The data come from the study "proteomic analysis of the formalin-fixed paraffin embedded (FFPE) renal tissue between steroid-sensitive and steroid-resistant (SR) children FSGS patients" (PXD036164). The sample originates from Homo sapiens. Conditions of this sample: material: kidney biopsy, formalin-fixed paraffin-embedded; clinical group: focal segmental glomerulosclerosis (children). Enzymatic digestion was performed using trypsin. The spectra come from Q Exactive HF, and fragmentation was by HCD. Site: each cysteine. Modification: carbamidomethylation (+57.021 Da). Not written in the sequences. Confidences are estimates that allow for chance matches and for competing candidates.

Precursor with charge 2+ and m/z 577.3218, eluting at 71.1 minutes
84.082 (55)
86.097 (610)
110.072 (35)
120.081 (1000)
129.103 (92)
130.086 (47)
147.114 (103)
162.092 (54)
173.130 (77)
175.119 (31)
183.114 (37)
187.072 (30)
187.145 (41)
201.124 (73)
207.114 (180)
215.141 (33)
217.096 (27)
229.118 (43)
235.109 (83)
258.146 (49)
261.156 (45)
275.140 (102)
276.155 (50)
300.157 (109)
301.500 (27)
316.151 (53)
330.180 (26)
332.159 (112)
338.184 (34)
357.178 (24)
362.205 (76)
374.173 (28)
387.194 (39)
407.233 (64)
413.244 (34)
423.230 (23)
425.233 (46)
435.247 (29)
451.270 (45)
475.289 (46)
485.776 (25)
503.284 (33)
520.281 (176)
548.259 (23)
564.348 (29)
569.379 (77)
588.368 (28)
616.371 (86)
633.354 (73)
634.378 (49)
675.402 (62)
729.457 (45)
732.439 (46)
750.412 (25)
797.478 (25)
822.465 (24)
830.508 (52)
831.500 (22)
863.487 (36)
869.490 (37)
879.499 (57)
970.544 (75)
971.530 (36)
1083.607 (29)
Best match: (fo)-VFGFSLITNK
Confidence in the match: 0.90
Alternatives: none close
Elemental formula: C55H84N12O15
Calculated monoisotopic mass: 1152.6179 Da
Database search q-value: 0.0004
Observed mass: 1152.629 Da
Identified fragments: 84.08 imm K-NH3, 86.10 imm L/I, 120.08 imm F, 129.10 y1-H2O, 130.09 y1-NH3, 147.11 y1, 173.13 internal SL-CO, 183.11 internal SL-H2O, 187.15 internal IT-CO, 201.12 internal SL, 207.11 internal FS-CO, 215.14 internal IT, 217.10 internal FS-H2O, 235.11 internal FS, 261.16 y2, 275.14 b2, 332.16 b3, 362.21 y3, 475.29 y4, 548.26 b5-H2O, 588.37 y5, 675.40 y6, 822.47 y7, 879.50 y8